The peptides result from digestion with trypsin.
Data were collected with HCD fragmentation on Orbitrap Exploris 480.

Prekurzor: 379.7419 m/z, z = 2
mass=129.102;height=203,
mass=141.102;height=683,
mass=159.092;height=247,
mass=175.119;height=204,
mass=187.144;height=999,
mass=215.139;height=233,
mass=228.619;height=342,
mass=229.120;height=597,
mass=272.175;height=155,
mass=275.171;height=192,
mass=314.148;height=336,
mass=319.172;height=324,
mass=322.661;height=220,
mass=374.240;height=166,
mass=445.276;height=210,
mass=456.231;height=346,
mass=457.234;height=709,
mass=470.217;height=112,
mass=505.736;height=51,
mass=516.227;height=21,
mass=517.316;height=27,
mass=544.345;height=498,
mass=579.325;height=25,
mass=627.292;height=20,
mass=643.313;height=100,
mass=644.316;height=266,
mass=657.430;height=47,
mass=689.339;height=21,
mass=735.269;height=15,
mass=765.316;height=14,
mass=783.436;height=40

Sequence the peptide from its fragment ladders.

The 2+ precursor at m/z 379.7419 corresponds to a neutral mass of 757.469 Da.

Series: y; read from: C-terminus; start: water plus a proton (19.018):
y? 275.171: +256.153 = a mass that would fit K + Q
y? 374.240: +99.069 = V
y? 445.276: +71.036 = A
y? 544.345: +99.069 = V
y? 657.430: +113.085 = L/I
Delta (MH+ - last y): 101.05 = T

What the steps support is TLVAV{256.153}; they leave the rest open. Mass does not tell L from I, so L stands for either.

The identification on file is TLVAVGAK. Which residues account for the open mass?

256.153 = GAK (calculated 256.154)
Whole peptide: calculated 757.470 Da, measured 757.469.

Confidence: 99%
Fragment annotation:
275.17,y3
374.24,y4
445.28,y5
544.35,y6
657.43,y7
215.14,b2
129.10,y1-H2O
187.14,a2